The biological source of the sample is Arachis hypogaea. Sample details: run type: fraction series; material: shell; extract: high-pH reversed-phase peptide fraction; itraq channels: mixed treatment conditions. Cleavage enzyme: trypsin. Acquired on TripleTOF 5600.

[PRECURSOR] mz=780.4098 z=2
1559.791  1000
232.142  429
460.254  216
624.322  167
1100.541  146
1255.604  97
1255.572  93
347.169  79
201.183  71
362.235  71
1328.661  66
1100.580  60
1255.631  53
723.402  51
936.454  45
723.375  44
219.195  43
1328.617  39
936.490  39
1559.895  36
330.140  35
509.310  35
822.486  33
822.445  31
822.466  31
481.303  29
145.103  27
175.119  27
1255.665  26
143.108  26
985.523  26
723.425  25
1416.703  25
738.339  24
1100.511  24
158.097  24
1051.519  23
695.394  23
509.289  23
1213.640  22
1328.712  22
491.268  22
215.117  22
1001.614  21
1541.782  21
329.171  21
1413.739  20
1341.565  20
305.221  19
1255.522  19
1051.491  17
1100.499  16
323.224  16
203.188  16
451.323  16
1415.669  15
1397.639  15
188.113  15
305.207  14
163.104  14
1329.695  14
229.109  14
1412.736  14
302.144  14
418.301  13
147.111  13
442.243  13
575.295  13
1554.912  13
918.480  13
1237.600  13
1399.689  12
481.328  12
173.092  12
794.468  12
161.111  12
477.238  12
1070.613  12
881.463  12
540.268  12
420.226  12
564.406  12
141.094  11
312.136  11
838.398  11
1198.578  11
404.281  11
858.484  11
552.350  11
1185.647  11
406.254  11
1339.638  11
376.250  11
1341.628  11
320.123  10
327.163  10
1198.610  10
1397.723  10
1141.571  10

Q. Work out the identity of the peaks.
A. 175.119 (y1), 215.117 (y2-NH3), 232.142 (y2), 330.140 (y3-NH3), 347.169 (y3), 362.235 (b1), 442.243 (y4-H2O), 460.254 (y4), 477.238 (internal DVVY), 481.303 (a2), 509.310 (b2), 624.322 (b3), 723.402 (b4), 738.339 (y6), 794.468 (a5), 822.466 (b5), 918.480 (y8-H2O), 936.490 (y8), 985.523 (b6), 1051.519 (y9), 1100.541 (b7), 1185.647 (a8), 1198.578 (y10), 1213.640 (b8), 1328.661 (b9)

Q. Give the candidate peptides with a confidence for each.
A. (+304.21)-GFDVVYDIN(+0.98)GR (confidence 99%)

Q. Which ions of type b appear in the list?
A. b1, b2, b3, b4, b5, b6, b7, b8 and b9.